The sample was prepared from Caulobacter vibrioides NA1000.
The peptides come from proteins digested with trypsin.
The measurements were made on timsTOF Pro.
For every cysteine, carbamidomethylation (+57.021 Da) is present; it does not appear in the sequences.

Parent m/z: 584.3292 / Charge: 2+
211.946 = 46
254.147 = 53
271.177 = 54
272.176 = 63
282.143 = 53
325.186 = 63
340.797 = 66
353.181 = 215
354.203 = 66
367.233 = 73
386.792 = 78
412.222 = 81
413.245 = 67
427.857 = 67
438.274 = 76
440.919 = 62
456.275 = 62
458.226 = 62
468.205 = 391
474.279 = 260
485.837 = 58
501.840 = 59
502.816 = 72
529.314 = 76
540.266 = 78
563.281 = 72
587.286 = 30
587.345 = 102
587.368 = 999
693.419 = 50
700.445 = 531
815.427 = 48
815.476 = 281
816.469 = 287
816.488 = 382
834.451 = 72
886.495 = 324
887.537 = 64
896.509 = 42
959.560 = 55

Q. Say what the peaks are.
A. 254.147 is a3+, 271.177 is y2-NH3+, 282.143 is b3+, 325.186 is a4+, 353.181 is b4+, 468.205 is b5+, 474.279 is y3+, 563.281 is b6-H2O+, 587.368 is y4+, 700.445 is y5+, 815.476 is y6+, 886.495 is y7+

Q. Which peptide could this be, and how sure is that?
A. [-17.0265]-QVAADLLWIR (0.99)